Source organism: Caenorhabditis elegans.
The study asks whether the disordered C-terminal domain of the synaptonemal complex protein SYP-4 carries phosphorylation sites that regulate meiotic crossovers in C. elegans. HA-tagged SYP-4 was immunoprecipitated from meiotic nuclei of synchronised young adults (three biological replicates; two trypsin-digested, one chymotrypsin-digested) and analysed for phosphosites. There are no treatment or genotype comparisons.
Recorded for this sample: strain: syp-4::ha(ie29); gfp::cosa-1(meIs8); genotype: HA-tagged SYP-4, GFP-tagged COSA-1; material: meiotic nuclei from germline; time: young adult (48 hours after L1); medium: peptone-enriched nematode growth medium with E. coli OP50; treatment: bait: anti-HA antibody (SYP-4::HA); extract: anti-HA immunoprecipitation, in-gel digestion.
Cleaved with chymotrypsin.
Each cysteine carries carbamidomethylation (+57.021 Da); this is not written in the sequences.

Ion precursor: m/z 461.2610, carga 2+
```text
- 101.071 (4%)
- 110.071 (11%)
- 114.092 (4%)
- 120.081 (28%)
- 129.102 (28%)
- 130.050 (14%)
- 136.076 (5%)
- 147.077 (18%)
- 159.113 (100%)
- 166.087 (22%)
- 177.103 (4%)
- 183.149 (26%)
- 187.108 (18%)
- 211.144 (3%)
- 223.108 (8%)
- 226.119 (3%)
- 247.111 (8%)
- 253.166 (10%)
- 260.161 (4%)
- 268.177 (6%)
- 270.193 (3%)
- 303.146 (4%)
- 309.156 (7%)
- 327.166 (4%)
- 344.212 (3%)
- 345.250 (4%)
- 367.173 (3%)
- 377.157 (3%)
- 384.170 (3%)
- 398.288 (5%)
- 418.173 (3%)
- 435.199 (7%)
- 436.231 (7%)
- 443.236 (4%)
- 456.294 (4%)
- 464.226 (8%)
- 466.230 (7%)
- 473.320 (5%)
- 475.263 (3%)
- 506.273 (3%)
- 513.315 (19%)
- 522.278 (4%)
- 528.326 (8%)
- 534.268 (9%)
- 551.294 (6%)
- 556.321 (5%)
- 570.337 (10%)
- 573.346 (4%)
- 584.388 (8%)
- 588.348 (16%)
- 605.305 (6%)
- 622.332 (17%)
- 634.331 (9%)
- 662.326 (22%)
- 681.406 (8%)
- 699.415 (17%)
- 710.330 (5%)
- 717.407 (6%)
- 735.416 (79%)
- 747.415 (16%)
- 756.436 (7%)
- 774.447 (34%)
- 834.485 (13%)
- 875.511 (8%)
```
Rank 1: SVIRKDGF
Estimated probability: 99%
Chemical formula: C41H68N12O12
Calculated monoisotopic mass: 920.5080 Da
Backbone bonds with an ion: 7 of 7
Source protein: Long chain fatty acid elongase 5 (elo-5, Q20300)
Position in protein: 80-87
Taxon: Caenorhabditis elegans
Measured neutral mass: 920.507 Da
Assignments: F immonium 120.081 | a2+ 159.113 | y1+ 166.087 | b2+ 187.108 | y2+ 223.108 | int(IR) 270.193 | int(IRK) 398.288 | b4+ 456.294 | y4+ 466.230 | int(IRKD) 513.315 | b5+ 584.388 | y5-NH3+ 605.305 | y5+ 622.332 | b6-H2O+ 681.406 | b6+ 699.415 | y6-H2O+ 717.407 | y6+ 735.416 | b7+ 756.436 | y7+ 834.485